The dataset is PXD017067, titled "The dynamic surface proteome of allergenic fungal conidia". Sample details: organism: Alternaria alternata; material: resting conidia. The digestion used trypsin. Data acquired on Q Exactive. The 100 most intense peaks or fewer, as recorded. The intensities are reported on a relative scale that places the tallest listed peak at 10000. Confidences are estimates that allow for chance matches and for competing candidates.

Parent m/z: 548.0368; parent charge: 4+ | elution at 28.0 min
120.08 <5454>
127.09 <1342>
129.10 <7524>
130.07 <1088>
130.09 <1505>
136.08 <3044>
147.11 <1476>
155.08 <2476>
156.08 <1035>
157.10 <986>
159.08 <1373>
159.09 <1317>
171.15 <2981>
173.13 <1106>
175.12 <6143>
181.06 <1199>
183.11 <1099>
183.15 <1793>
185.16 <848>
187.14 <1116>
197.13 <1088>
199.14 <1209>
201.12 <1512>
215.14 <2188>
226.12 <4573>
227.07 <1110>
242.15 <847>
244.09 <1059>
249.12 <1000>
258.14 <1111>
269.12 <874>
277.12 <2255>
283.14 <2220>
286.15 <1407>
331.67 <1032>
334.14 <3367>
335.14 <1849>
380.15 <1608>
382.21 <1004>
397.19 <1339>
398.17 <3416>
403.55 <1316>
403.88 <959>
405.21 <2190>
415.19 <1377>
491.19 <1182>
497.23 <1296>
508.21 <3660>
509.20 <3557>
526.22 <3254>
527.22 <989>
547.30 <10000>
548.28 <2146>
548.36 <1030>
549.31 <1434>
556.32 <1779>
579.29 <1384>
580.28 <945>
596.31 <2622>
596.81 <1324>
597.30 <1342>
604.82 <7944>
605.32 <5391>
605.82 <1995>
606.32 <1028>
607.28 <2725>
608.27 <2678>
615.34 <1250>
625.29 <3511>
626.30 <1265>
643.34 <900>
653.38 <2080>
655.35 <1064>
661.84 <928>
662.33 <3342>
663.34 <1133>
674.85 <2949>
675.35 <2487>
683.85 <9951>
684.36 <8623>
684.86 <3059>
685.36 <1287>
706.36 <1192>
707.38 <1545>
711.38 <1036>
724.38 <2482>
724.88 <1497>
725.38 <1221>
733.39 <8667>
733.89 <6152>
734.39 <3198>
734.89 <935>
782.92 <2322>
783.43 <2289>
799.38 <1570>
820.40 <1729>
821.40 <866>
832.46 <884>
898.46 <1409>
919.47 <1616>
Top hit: QDGPQVVVGTPGRVHDMIQR (99%)
Molecular formula: C92H153N31O29S; Explained intensity: 66%; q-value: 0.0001; Measured neutral mass: 2188.118 Da; Order not fixed by the main ion series: Q1-D2, G3-P4, P11-R13, D16-Q19
Annotation: y12^2 at 683.85 | y13^2 at 733.39 | y12^2 13C at 684.36 | y10^2 at 604.82 | int VG-CO at 129.10 | y13^2 13C at 733.89 | y1 at 175.12 | y10^2 13C at 605.32 | int PQ at 226.12 | b5-H2O at 508.21 | b5-NH3 at 509.20 | b6 at 625.29 | b4 at 398.17 | y5 at 662.33 | b5 at 526.22 | y13^2 13C2 at 734.39 | y12^2 13C2 at 684.86 | int VV-CO at 171.15 | y12-H2O^2 at 674.85 | b6-H2O at 607.28 | b6-NH3 at 608.27 | y10-NH3^2 at 596.31 | y12-H2O^2 13C at 675.35 | int GP at 155.08 | y14^2 at 782.92 | y14^2 13C at 783.43 | int GPQ at 283.14 | y10^2 13C2 at 605.82 | b4-H2O at 380.15 | y6 at 799.38 | y7 at 898.46 | y2-NH3 at 286.15 | int GT at 159.08 | int GP-CO at 127.09 | a6 at 597.30 | y10-NH3^2 13C at 596.81 | y10^3 at 403.55 | y12^2 13C3 at 685.36 | b6 13C at 626.30 | int VV at 199.14 | b7-H2O at 706.36 | y5 13C at 663.34 | int VGT at 258.14 | b2-NH3 at 227.07 | y11^2 at 655.35 | b2 at 244.09 | y5^2 at 331.67 | y10^2 13C3 at 606.32 | int GPQV at 382.21 | b5 13C at 527.22 | int VG at 157.10 | y10^3 13C at 403.88 | y13^2 13C3 at 734.89 | y15^2 at 832.46 | int IQ at 242.15